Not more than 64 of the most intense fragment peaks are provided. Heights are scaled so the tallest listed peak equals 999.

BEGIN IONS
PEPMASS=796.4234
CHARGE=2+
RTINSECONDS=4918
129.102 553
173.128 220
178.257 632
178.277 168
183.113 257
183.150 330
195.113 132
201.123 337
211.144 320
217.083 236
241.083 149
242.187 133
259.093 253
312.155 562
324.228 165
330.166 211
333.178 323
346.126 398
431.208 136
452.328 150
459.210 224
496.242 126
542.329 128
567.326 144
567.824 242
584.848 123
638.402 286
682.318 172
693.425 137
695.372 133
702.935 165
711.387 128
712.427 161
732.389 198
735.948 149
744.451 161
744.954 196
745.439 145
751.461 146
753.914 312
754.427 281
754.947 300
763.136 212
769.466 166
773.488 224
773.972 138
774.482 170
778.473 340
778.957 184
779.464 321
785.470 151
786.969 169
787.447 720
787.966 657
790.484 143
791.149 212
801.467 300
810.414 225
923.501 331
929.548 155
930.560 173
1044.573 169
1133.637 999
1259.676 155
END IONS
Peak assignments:
173.128 a2
183.113 b2-H2O
201.123 b2
312.155 b3-H2O
324.228 internal-PIL
330.166 b3
333.178 y3
346.126 internal-SEE
452.328 internal-PILK
459.210 b4
496.242 y4
567.326 y9^2+
638.402 internal-PILKW
682.318 y5
801.467 internal-PILKWY
810.414 y6
923.501 y7
1133.637 y9
1259.676 b10
Leading candidate: LSEEPILKWYKDA (confident, 99%)
Elemental formula: C75H114N16O22
Calculated monoisotopic mass: 1590.8294 Da
Mass error: +1.8 ppm
Explained intensity: 35%
Backbone bonds with an ion: 8 of 12
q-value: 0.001
Protein match: eIF5-mimic protein 2 (BZW1, Q7L1Q6)
Position in protein: 372-384
Organism: Homo sapiens
Observed mass: 1590.832 Da
Stretches of unproven order: L1-S2, P5-I6, K11-A13

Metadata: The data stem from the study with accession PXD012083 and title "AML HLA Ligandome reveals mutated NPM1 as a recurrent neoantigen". The sample comes from Homo sapiens. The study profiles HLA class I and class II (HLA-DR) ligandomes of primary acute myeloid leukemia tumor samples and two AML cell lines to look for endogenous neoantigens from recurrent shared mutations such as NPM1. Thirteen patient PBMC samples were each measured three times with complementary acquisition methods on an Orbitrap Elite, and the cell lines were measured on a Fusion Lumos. Conditions of this sample: clinical group: acute myeloid leukemia; extract: HLA-bound peptides (immunoprecipitation). Was there a digestion step? No, the peptides were measured without protease treatment. Which fragmentation method? HCD.